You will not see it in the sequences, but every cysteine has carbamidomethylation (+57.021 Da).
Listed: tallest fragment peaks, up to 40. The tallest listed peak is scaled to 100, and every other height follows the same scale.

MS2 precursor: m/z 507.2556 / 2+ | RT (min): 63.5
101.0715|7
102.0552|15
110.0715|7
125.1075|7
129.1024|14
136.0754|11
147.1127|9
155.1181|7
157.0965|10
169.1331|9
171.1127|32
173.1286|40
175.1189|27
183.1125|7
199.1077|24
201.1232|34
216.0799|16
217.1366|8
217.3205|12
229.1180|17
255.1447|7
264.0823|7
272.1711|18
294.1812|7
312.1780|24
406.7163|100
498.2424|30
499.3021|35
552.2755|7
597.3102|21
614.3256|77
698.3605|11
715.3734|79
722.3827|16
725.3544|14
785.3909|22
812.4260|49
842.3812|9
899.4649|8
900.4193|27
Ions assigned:
175.12 y1
312.18 y2
498.24 y4
597.31 y5
698.36 y6
785.39 y7
900.42 y8
229.12 b2
201.12 a2
102.06 imm(E)
110.07 imm(H)
Match: IDSTVGEHR (prob. 99%)
Mods: none; Elemental formula: C41H68N14O16; Precursor error: +2.8 ppm; Matched intensity: 27%; Cleavages seen: 7 of 8; Protein match: Plasma membrane calcium-transporting ATPase 4 (ATP2B4, P23634); Species: Homo sapiens; Order not fixed by the main ion series: G6-E7

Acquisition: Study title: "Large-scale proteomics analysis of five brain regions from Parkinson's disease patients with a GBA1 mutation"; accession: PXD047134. Sample origin: Homo sapiens. For digestion, trypsin was used. These are HCD spectra acquired on Q Exactive HF.